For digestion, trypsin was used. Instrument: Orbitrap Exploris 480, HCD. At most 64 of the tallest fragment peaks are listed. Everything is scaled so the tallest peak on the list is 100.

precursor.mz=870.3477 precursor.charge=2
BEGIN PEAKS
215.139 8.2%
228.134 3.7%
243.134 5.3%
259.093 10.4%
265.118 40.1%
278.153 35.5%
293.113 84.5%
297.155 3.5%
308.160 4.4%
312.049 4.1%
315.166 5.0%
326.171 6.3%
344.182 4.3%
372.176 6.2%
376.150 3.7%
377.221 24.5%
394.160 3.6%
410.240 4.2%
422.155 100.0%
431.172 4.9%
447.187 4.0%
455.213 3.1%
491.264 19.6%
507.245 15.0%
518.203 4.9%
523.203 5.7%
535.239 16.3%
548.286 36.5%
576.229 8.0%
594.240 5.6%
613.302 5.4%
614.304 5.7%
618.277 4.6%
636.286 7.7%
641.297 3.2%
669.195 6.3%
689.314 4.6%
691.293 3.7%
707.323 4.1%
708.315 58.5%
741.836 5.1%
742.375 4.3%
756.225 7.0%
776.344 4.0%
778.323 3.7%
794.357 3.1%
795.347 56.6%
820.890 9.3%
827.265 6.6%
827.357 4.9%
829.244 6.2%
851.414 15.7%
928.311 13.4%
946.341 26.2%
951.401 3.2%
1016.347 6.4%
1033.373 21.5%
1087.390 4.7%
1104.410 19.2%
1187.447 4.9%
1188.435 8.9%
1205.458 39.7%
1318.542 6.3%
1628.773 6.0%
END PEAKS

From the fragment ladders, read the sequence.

A precursor at m/z 870.3477 with charge 2+ means a neutral mass of 1738.681 Da.

Reading the y ions from the C-terminus, with water plus a proton (19.018) as the start:
y2 278.153: +259.135 = a gap that could be K + M
y3 377.221: +99.068 = V
y4 491.264: +114.043 = N
y5 548.286: +57.022 = G
y6 708.315: +160.029 = C(+57.02)
y7 795.347: +87.032 = S
y8 946.341: +150.994 = C(+47.98)
y9 1033.373: +87.032 = S
y10 1104.410: +71.037 = A
y11 1205.458: +101.048 = T
y12 1318.542: +113.084 = L/I
What remains between the final y ion and the whole peptide (MH+)? 421.15 = a gap, not read here

Start at 1.007 (a proton) and follow the b series from the N-terminus:
b2 293.113: +292.106 = a gap that could be E + Y
b3 422.155: +129.042 = E
b4 535.239: +113.084 = L/I
b5 636.286: +101.047 = T
b6 707.323: +71.037 = A
b7 794.357: +87.034 = S

Combined: [292.106]ELTASC(+47.98)SC(+57.02)GNV[259.135]. These steps give only the mass of each gap. Leu and Ile weigh the same, so both are written L.

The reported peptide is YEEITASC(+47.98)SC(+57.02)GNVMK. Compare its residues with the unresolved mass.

292.106 = YE (calculated 292.106)
259.135 = MK (calculated 259.135)
Its calculated mass is 1738.685 Da, and the precursor gives 1738.681.

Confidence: high, 90%
Peaks accounted for: y2 278.153; y3 377.221; y4 491.264; y5 548.286; y6 708.315; y7 795.347; y8 946.341; y9 1033.373; y10 1104.410; y11 1205.458; y12 1318.542; b2 293.113; b3 422.155; b4 535.239; b5 636.286; b6 707.323; b7 794.357; y6-NH3 691.293; y7-NH3 778.323; y9-NH3 1016.347; y10-NH3 1087.390; y11-H2O 1187.447; y11-NH3 1188.435; b5-H2O 618.277; b6-H2O 689.314; b7-H2O 776.344; a2 265.118; a3 394.160; a4 507.245; internal-IT 215.139; internal-EI 243.134; internal-EE 259.093; internal-EIT-H2O 326.171; internal-EIT 344.182; internal-EEI 372.176; internal-C(+57.02)GNV 431.172